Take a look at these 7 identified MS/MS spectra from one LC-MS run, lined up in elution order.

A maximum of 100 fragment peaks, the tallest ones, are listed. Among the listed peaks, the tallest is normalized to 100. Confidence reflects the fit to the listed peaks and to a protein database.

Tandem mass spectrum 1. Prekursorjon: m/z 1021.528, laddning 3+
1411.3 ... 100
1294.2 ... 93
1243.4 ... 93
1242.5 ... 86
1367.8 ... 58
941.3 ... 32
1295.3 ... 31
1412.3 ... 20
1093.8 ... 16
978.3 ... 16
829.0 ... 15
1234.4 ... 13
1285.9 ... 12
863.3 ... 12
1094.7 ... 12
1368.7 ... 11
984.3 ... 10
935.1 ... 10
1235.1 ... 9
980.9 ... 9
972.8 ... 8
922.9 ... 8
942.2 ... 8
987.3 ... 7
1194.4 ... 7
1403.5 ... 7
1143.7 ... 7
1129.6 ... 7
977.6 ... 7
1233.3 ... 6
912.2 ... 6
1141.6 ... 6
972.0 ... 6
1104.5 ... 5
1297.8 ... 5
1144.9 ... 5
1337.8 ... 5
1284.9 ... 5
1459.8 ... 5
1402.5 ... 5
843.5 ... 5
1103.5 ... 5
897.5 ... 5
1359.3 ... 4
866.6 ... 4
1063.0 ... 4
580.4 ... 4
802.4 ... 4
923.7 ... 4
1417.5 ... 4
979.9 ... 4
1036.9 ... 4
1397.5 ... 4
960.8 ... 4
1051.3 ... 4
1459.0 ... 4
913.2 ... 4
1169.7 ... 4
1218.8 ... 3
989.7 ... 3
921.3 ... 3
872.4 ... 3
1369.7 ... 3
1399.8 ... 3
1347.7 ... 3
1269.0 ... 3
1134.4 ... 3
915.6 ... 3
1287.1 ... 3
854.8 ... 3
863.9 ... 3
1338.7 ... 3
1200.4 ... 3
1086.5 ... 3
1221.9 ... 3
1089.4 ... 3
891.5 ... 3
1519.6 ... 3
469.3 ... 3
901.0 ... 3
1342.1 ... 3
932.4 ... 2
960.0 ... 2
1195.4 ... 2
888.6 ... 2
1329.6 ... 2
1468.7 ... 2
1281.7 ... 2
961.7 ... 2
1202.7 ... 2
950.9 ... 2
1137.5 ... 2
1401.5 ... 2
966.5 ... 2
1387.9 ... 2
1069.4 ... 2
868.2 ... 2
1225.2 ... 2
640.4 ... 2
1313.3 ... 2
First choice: NQSFCPTVNLDKLWTLVSEQTRVNAAK
Posterior probability: 90%
Fragment matches:
  1103.5 y10
  1202.7 y11 +V
  1093.8 y19++
  1242.5 y22++ +PTV
  1294.2 y23++ +C
  941.3 y25+++ +SF
  580.4 b5
  1104.5 b10
  1347.7 b12 +DK
  980.9 b17++

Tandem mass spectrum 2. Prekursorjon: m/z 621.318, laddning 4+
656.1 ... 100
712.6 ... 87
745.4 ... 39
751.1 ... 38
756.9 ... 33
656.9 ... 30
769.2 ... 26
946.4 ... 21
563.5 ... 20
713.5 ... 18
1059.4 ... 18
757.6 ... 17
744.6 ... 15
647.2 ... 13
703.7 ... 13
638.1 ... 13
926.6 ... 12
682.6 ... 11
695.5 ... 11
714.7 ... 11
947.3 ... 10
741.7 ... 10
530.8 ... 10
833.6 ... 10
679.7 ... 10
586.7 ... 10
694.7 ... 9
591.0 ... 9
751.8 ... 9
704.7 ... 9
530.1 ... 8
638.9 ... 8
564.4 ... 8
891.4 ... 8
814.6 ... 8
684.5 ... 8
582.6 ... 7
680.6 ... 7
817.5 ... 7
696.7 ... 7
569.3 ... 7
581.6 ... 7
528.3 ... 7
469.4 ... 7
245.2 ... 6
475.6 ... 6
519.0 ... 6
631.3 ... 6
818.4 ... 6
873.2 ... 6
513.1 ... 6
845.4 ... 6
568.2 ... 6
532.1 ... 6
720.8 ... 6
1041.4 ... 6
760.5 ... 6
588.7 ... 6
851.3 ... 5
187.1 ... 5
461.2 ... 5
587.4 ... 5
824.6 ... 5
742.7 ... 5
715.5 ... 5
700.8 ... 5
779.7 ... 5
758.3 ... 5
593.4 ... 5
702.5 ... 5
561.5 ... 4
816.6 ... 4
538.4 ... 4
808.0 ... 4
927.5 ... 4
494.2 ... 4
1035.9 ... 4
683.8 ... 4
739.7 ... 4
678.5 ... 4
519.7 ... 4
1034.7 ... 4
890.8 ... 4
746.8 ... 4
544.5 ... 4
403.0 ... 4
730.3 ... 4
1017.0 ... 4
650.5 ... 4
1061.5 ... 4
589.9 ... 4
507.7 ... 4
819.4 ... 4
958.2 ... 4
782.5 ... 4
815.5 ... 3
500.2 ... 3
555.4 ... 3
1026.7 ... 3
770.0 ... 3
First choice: TIAECLADELINAAKGSSNSYAIK
Posterior probability: 90%
Fragment matches:
  494.2 y4
  695.5 y6 +NS
  782.5 y7 +S
  656.1 y13++
  712.6 y14++ +I
  769.2 y15++ +L
  833.6 y16++ +E
  891.4 y17++ +D
  756.9 y22+++
  631.3 b6
  702.5 b7 +A
  817.5 b8 +D
  946.4 b9 +E
  1059.4 b10 +L
  679.7 b13++ +INA
  563.5 y11++ or y5-H2O
  926.6 y18++ or y9
  947.3 b9 iso1

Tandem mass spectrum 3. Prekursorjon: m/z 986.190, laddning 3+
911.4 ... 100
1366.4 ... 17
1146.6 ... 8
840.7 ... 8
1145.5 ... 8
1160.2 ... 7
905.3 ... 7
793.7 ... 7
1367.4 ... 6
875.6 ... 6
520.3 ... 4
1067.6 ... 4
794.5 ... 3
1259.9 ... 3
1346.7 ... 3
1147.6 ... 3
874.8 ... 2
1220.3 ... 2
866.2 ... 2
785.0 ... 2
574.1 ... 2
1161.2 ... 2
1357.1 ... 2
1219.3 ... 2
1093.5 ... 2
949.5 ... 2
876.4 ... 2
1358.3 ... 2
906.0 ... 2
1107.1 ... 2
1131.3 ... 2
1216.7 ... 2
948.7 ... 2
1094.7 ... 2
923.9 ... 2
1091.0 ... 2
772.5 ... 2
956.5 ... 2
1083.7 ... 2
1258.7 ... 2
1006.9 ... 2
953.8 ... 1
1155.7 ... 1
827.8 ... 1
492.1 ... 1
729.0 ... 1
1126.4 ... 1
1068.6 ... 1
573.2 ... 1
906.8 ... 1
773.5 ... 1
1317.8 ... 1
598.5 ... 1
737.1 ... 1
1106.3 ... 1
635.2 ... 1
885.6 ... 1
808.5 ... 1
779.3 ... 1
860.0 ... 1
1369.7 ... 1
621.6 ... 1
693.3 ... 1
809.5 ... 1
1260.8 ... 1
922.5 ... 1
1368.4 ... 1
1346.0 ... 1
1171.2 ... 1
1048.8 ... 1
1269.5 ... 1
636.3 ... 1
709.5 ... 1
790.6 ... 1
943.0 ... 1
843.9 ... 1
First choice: LIPDSIGKDIEKACQSIYPLHDVFVR
Posterior probability: 90%
Fragment matches:
  520.3 y4
  1145.5 y9

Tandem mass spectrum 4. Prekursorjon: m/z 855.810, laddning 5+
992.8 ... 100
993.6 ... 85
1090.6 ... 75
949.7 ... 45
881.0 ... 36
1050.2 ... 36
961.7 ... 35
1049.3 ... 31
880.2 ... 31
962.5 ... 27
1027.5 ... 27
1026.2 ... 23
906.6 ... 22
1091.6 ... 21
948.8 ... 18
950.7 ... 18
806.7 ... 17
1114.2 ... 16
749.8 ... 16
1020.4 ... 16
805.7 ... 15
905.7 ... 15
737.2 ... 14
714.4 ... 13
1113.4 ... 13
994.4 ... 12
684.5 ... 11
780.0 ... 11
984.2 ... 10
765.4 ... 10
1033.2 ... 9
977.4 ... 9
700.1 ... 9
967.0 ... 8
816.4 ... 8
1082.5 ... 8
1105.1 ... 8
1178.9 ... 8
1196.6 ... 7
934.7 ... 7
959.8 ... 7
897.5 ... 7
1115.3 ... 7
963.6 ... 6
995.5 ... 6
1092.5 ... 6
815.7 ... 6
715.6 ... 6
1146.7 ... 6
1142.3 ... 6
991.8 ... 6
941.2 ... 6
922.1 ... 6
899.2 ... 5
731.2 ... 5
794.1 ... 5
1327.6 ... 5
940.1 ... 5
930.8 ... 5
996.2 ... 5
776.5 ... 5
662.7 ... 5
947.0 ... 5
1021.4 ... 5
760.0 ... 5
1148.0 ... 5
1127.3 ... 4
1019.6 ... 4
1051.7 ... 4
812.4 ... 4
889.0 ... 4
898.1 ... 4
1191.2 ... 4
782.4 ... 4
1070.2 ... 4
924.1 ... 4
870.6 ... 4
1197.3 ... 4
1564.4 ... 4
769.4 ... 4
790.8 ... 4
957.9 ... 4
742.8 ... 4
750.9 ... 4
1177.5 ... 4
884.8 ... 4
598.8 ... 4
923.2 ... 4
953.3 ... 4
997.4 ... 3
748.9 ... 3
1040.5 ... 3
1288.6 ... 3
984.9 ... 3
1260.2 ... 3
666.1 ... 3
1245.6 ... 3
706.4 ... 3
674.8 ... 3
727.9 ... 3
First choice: AKVDEFPLCGHMVSDEYEQLSSEALEAARICANKYMVK
Posterior probability: 90%
Fragment matches:
  782.4 y6
  684.5 y12++
  805.7 y14++ +LE
  905.7 y16++ +EA
  992.8 y18++ +SS
  1049.3 y19++ +L
  700.1 y19+++
  1113.4 y20++ +Q
  1177.5 y21++ +E
  714.4 b13++
  880.2 b16++ +SDE
  961.7 b17++ +Y
  1026.2 b18++ +E
  765.4 y6-NH3
  769.4 b7-H2O

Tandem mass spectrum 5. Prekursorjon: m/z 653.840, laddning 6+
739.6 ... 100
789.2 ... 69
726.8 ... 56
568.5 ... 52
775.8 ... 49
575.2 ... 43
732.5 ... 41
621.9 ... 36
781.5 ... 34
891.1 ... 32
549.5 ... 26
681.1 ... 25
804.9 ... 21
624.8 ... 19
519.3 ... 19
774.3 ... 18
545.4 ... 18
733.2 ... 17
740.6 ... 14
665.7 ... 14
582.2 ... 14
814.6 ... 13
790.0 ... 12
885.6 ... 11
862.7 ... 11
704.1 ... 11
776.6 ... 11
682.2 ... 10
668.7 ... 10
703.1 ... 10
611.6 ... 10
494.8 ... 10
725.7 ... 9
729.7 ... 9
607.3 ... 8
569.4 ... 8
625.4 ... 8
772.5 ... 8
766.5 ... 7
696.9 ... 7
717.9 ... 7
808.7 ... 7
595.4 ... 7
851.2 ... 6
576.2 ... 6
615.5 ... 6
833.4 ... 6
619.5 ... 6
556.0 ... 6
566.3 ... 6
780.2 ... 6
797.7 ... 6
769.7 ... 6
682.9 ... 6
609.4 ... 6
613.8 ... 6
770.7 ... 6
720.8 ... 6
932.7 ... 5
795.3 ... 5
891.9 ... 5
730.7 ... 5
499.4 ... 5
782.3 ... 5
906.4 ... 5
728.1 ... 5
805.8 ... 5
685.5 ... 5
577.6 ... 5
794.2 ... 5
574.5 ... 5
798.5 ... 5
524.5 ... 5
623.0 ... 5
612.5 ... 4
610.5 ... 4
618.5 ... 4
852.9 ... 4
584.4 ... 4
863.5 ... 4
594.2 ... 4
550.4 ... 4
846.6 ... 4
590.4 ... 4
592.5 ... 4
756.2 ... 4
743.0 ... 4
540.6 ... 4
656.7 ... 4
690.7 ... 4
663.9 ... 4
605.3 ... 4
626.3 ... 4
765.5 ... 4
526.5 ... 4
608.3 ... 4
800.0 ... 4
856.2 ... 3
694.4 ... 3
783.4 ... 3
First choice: VLKQVHPDTGISSKAMGIMNSFVNDIFERIAGEASR
Posterior probability: 90%
Modified residues: none
Fragment matches:
  519.3 y5
  494.8 y9++
  739.6 y13++
  789.2 y14++ +V
  568.5 b5
  621.9 b18+++
  732.5 b21+++ +MNS
  891.1 b25+++
  781.5 b15++ or b22+++
  569.4 b5 iso1

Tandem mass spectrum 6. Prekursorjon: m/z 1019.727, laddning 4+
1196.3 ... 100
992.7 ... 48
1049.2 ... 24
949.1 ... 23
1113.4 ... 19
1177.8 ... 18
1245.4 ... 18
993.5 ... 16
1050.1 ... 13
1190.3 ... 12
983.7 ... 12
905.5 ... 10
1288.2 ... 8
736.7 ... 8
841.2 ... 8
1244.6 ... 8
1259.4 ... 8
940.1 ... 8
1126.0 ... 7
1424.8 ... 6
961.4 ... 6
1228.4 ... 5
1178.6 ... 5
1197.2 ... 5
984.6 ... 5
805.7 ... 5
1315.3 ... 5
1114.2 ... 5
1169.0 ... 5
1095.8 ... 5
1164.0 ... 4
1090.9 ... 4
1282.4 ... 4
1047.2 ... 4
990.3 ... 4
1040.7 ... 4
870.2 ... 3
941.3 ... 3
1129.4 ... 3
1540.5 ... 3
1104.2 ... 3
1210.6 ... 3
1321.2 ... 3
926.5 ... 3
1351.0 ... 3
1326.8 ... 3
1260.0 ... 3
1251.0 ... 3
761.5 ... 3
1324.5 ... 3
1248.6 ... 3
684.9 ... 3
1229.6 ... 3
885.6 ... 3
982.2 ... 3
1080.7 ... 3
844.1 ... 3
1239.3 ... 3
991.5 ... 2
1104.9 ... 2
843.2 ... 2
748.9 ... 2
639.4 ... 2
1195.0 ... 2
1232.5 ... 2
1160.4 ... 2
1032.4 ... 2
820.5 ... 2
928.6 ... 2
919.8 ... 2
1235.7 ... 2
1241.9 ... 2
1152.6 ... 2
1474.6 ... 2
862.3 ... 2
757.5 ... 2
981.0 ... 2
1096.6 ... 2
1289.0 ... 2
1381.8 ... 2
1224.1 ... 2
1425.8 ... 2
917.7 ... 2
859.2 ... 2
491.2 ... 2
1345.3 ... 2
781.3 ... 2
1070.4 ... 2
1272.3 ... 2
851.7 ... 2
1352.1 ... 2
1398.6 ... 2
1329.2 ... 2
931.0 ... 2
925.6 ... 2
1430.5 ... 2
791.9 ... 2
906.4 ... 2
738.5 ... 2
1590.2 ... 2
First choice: VDEFPLCGHMVSDEYEQLSSEALEAARICANKYMVK
Posterior probability: 90%
Fragment matches:
  841.2 y15++
  905.5 y16++ +E
  949.1 y17++ +S
  992.7 y18++ +S
  1049.2 y19++ +L
  1113.4 y20++ +Q
  1177.8 y21++ +E
  1424.8 y25++
  1196.3 y32+++
  1245.4 y33+++ +F
  1288.2 y34+++ +E
  1129.4 b10
  1210.6 b11-H2O
  736.7 y20-H2O+++ or y20-NH3+++

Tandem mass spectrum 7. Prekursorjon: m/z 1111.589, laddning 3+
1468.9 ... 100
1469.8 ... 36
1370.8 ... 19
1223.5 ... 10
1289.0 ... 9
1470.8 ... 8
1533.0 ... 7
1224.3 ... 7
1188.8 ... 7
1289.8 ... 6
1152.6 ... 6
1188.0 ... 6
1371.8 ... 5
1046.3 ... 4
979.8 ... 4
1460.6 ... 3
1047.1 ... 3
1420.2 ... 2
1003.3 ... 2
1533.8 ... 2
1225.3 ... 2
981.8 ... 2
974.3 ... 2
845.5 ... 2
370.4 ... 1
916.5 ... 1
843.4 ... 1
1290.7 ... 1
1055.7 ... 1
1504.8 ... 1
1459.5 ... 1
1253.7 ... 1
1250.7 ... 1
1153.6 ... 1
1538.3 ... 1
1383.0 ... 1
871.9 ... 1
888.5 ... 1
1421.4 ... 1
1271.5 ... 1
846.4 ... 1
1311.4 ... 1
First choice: IGVGAPVYMAAVLEYLTAEILELAGNAARDNK
Posterior probability: 90%
Modified residues: none
Fragment matches:
  1046.3 y19++
  1188.0 y22++ +AVL
  1223.5 y23++ +A
  1289.0 y24++ +M

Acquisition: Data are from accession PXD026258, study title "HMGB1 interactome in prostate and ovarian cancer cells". Source species: Homo sapiens. Affinity purification-mass spectrometry was used to map the HMGB1 interactome in prostate (PC-3) and ovarian (SKOV-3) cancer cell lines, from whole cell lysates and from nuclear and cytoplasmic extracts, each with an isotype IgG control. A THOC5 immunoprecipitation from PC-3 cells tested the link between the THOC and septin complexes. Sample conditions: material: cancer cells. Proteolysis was carried out with trypsin. The fragmentation method was CID, and the measurements were made on LTQ Orbitrap Velos. Fragment masses are of low resolution, good to about 0.5 m/z.